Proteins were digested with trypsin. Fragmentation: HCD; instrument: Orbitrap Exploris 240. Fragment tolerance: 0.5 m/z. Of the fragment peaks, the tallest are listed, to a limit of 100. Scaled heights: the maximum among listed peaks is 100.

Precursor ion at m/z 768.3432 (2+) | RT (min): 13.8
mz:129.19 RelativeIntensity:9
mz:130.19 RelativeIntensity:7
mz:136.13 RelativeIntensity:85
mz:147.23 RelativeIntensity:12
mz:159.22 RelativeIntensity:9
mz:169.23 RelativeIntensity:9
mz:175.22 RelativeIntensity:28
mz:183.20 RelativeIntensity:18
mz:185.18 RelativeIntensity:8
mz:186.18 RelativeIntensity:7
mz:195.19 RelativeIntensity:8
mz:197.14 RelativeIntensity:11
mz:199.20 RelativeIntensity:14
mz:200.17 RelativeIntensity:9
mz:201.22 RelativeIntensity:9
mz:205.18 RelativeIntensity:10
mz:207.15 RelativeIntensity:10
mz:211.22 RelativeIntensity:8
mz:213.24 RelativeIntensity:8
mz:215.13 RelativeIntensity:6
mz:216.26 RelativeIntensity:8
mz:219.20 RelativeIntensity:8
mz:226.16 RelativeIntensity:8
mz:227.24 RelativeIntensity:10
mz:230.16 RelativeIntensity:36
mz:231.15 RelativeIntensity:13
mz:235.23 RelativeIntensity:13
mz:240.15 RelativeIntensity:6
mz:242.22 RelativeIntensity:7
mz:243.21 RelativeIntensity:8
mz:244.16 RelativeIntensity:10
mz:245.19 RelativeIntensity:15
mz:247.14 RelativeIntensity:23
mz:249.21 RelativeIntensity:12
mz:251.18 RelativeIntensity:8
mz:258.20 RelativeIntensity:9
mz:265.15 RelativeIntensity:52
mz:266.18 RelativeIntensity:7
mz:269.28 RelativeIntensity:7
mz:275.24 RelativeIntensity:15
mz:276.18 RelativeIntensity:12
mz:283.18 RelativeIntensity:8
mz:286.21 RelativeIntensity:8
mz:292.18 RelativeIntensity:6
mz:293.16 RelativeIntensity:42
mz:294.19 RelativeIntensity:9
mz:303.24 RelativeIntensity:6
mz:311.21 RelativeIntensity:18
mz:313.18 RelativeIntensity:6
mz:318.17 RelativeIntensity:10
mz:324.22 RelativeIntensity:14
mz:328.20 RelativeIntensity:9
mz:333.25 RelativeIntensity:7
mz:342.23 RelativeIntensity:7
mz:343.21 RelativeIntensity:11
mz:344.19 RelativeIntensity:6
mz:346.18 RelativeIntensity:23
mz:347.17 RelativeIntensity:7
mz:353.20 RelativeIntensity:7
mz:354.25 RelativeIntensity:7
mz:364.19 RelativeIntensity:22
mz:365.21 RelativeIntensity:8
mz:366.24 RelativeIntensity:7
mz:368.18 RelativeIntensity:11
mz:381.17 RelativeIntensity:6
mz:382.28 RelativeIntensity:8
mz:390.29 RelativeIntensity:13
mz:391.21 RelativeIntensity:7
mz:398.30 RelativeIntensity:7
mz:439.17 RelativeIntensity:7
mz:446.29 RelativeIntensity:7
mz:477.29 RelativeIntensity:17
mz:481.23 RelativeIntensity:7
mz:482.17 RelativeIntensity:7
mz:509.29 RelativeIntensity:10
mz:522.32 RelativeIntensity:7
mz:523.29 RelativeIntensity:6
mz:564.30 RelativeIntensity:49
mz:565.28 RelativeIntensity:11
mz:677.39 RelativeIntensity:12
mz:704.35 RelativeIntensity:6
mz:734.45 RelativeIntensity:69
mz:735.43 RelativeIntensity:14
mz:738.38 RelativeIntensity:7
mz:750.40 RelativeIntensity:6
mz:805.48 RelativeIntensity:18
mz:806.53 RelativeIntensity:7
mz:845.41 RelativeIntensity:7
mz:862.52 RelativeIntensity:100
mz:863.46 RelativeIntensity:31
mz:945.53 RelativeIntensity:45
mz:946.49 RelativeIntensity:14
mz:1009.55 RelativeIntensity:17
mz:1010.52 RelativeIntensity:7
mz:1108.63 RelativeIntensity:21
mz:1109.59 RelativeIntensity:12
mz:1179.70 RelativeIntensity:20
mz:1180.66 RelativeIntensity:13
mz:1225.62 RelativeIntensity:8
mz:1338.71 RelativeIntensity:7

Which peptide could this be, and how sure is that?
EYAYM(+15.99)GAGISSSQR [0.99]

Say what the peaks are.
862.52 = y9, 136.13 = Imm-Y, 734.45 = y7, 265.15 = a2, 564.30 = y5, 293.16 = b2, 863.46 = y9 isotope, 175.22 = y1, 346.18 = b3-H2O, 364.19 = b3, 805.48 = y8, 1009.55 = y10, 477.29 = y4, 275.24 = b2-H2O, 735.43 = y7 isotope, 390.29 = y3, 677.39 = y6, 565.28 = y5 isotope, 509.29 = b4-H2O, 1225.62 = y12-H2O, 286.21 = y2-NH3, 365.21 = b3 isotope, 1010.52 = y10 isotope, 845.41 = y9-NH3, 806.53 = y8 isotope, 303.24 = y2